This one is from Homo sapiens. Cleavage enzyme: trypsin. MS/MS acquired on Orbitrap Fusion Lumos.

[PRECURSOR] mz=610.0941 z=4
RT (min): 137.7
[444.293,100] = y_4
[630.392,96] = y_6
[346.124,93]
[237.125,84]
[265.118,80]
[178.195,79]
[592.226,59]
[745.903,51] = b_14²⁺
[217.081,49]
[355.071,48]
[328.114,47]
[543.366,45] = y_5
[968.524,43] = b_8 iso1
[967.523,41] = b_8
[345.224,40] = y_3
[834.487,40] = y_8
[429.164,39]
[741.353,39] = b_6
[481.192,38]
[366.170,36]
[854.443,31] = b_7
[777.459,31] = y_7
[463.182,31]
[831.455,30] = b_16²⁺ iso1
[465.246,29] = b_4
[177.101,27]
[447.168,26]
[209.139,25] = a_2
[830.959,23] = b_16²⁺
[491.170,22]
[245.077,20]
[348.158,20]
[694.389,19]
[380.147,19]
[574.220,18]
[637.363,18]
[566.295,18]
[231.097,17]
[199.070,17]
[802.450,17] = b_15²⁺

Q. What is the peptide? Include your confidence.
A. HVEVFELLKPPSGGLGFSVVGLR, 99%

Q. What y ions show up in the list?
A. y3, y4, y5, y6, y7 and y8.

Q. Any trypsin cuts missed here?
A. None.

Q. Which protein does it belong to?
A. Multiple PDZ domain protein (MPDZ, O75970), residues 134 to 156.

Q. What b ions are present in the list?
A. b4, b6, b7, b8, b14, b15 and b16.